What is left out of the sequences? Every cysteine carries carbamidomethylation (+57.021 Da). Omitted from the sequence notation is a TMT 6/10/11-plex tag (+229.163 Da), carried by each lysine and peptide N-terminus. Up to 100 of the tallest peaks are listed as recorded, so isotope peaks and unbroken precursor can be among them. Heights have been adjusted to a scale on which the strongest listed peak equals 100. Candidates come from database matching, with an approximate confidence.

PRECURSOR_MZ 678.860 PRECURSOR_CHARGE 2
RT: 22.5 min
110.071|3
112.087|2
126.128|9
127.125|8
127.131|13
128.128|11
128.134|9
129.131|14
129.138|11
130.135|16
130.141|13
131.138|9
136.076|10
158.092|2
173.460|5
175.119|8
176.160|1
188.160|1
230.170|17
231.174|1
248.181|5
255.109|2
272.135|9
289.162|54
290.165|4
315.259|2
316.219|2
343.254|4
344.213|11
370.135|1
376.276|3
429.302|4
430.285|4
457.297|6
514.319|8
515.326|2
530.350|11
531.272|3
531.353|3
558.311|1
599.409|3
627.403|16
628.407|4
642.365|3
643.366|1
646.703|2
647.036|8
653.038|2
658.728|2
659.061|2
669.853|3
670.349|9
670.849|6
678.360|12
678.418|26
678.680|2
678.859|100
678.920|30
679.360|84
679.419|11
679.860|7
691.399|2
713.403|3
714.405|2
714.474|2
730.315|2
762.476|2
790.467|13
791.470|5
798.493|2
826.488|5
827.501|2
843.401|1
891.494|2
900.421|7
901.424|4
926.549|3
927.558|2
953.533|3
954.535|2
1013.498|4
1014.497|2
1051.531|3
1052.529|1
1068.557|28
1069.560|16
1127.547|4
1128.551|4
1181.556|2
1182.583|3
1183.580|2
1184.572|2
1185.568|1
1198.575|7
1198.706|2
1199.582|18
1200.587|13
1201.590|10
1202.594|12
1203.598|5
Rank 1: NLGLYYDNR
Estimated confidence: very high
Elemental formula: C58[13C]4H94N15[15N]O18
Theoretical neutral mass: 1355.7037 Da
Backbone bonds with an ion: 8 of 8
Taxon: Homo sapiens
Peak identities:
ion	m/z
imm(R-NH3)	112.09
reporter	126.13
reporter	127.13
reporter	127.13
reporter	128.13
reporter	128.13
reporter	129.13
reporter	129.14
reporter	130.14
reporter	130.14
reporter	131.14
imm(Y)	136.08
y1-NH3	158.09
y1	175.12
tag ion	230.17
tag ion M+1	231.17
y2-NH3	272.14
y2	289.16
y2 M+1	290.17
a1	316.22
b1	344.21
a2	429.30
b2	457.30
b3	514.32
b3 M+1	515.33
a4	599.41
b4	627.40
b4 M+1	628.41
parent-H2O++	669.85
parent-NH3++	670.35
parent-NH3++ M+1	670.85
parent++	678.86
parent++ M+1	679.36
parent++ M+2	679.86
y5	730.32
a5	762.48
b5	790.47
b5 M+1	791.47
y6	843.40
y7	900.42
y7 M+1	901.42
b6	953.53
b6 M+1	954.54
y8	1013.50
y8 M+1	1014.50
b7-NH3	1051.53
b7-NH3 M+1	1052.53
b7	1068.56
b7 M+1	1069.56
Another precursor seems to contribute: LSPDAIPGK (2+), giving y1 376.28, b2 430.29, y3 530.35, b4 642.37, b5 713.40, y5 714.47, b6 826.49, y7 926.55

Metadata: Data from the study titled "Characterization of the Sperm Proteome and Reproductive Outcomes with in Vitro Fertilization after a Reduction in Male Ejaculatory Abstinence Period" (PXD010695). The sample was taken from Homo sapiens. Sample conditions: material: sperm from semen; clinical group: normal. The peptides come from proteins digested with trypsin. The mass spectrometer used was Orbitrap Fusion, with HCD as the fragmentation method.